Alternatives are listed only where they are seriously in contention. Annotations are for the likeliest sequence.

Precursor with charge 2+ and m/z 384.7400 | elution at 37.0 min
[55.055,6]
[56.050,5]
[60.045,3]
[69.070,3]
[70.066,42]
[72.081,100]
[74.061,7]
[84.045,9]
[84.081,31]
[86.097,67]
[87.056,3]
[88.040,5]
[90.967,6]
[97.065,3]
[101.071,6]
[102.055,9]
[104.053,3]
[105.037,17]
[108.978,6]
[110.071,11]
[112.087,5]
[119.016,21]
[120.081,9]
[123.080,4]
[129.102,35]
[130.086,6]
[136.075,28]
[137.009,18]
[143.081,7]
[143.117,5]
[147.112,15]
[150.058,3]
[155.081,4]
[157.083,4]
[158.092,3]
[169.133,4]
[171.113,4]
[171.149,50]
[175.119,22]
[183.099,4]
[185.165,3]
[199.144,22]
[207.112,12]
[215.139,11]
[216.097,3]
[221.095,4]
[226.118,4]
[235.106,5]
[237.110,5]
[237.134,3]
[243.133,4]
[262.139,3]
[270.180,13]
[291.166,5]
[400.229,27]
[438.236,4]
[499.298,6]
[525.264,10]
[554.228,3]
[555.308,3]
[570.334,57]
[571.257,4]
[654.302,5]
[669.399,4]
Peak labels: y1 +R (175.12) | y3 +PQ (400.23) | y4 +V (499.30) | y5 +A (570.33) | y6 +V (669.40) | b2 +VV (199.14) | b3 +A (270.18) | y1-NH3 (158.09) | a2 (171.15) | int(VA-CO) (143.12) | int(VA) (171.11) | int(PQ) (226.12) | imm P (70.07) | imm V (72.08) | imm Q-NH3 (84.05) | imm Q (101.07) | imm R-NH3 (112.09)
Best hit: VVAVPQR
Probability: 98%
Modified residues: none; Elemental formula: C34H61N11O9; Monoisotopic mass: 767.4654 Da; Precursor mass error: +0.1 ppm; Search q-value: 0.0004; Source protein: Mitochondrial proton/calcium exchanger protein (LETM1, H9FUB2); Residues: 500-506; Species: Macaca mulatta; Neutral mass: 767.465 Da; Residues whose order the peaks leave open: P5-Q6

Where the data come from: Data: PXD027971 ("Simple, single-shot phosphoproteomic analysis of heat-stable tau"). Species in the dataset: Macaca mulatta and Rattus norvegicus. Recorded for this sample: material: dorsolateral prefrontal cortex; time: 15.5 years of age; age group: young; extract: heat-stable fraction, total lysate (unenriched). The sample was digested using trypsin. Acquired on Q Exactive.